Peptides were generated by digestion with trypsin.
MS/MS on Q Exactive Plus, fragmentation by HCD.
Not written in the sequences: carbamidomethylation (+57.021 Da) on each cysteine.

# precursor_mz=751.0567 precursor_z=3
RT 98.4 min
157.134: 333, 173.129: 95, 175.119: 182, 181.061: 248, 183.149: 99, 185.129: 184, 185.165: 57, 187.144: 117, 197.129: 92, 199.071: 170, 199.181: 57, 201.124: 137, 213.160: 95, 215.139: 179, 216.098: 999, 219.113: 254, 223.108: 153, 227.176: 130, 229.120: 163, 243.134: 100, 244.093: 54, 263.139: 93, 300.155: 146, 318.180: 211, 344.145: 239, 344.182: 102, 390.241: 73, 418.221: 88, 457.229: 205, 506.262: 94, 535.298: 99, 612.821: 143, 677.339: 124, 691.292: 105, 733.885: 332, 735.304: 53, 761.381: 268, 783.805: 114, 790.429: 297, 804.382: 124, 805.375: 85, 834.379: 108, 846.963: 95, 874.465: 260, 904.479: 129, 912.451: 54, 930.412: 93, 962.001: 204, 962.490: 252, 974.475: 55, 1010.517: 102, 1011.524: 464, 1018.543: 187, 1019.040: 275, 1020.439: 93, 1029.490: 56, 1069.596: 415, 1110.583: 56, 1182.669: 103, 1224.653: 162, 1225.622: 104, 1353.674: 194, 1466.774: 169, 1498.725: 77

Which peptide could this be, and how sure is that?
SQLDDLILENVHLTEEVQR
Probability correct: 99%

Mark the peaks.
175.119 y1
761.381 y6
874.465 y7
1011.524 y8
506.262 y8^2+
1110.583 y9
1224.653 y10
612.821 y10^2+
1353.674 y11
677.339 y11^2+
1466.774 y12
733.885 y12^2+
790.429 y13^2+
846.963 y14^2+
904.479 y15^2+
962.001 y16^2+
1018.543 y17^2+
216.098 b2
199.071 b2-NH3
1010.517 b9-NH3
187.144 internal-LT-CO
197.129 internal-LT-H2O
199.181 internal-LI-CO
201.124 internal-LD-CO
215.139 internal-LT
227.176 internal-LI
229.120 internal-LD
243.134 internal-LE
244.093 internal-EN
344.145 internal-LDD
344.182 internal-LTE
457.229 internal-LDDL
1019.040 y17^2+ isotope

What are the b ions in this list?
b2.

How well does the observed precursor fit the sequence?
Against the calculated m/z of 751.0570, the error is -0.4 ppm.